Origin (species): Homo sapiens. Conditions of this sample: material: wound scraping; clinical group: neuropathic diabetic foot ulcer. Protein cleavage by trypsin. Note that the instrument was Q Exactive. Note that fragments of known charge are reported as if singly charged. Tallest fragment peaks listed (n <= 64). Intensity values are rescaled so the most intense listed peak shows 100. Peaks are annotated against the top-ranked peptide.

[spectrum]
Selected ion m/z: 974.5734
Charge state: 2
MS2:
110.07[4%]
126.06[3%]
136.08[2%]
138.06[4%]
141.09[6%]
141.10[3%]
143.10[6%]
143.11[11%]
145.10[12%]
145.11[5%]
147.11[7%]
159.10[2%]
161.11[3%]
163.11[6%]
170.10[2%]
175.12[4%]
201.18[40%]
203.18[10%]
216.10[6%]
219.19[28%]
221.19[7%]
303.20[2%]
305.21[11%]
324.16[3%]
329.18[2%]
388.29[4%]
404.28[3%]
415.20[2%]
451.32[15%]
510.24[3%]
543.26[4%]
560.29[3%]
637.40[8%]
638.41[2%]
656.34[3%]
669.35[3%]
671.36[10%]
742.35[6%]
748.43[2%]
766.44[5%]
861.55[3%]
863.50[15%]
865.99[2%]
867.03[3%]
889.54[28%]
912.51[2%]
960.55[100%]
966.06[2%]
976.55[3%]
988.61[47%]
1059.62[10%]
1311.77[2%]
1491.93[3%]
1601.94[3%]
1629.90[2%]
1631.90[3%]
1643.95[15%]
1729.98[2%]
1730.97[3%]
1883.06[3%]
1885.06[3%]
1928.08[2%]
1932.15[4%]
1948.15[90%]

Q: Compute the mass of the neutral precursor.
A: Result 1947.132 Da; calc: (m/z − 1.00728) × 2.

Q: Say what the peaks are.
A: 451.32 -> y1 +K[iTRAQ8plex] | 637.40 -> y2 +W | 766.44 -> y3 +E | 863.50 -> y4 +P | 960.55 -> y5 +P | 1059.62 -> y6 +V | 1491.93 -> y7 +K[iTRAQ8plex] | 867.03 -> y9++ +LQ | 216.10 -> b2 +SQ | 329.18 -> b3 +L | 889.54 -> b5 +QK[iTRAQ8plex] | 988.61 -> b6 +V | 1311.77 -> b9 +PPE | 748.43 -> y3-H2O | 861.55 -> a5 | 966.06 -> parent-NH3++ | 1948.15 -> parent | 324.16 -> PPE internal | 510.24 -> PPEW internal | 305.21 -> intact tag

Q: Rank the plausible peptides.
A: SQLQK[iTRAQ8plex]VPPEWK[iTRAQ8plex]
Match confidence: 0.99